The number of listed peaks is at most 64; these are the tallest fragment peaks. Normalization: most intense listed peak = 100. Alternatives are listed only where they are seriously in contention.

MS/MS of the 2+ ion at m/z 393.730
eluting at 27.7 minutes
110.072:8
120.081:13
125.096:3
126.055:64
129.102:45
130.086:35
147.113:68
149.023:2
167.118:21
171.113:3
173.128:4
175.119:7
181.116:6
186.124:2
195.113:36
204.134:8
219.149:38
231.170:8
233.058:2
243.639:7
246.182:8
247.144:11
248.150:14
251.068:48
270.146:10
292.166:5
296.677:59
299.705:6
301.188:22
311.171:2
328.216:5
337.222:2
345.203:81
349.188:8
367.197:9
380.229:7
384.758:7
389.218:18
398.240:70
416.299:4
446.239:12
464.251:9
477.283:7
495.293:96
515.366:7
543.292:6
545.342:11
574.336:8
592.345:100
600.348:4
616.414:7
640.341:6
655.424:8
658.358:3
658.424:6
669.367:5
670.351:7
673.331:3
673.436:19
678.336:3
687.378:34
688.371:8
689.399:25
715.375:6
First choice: PPPPPPGK (very strong, 99%)
Calculated mass: 785.4436 Da; Share of listed intensity explained: 63%
Fragment matches:
y1-H2O: 129.102
y1-NH3: 130.086
y1: 147.113
a2: 167.118
y2-H2O: 186.124
b2: 195.113
y2: 204.134
y5++: 248.150
b3: 292.166
y6++: 296.677
y3: 301.188
y7++: 345.203
PPPG internal: 349.188
y4-H2O: 380.229
b4: 389.218
y4: 398.240
PPPPG internal: 446.239
y5: 495.293
PPPPPG internal: 543.292
y6: 592.345
b7: 640.341
y7: 689.399

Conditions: Biological source: Homo sapiens. Experimental condition: material: stimulated saliva; extract: LysC and trypsin digest; method: nano-LC C18 reversed phase, Q Exactive HF, top12 DDA HCD. For these spectra the fragmentation method was HCD.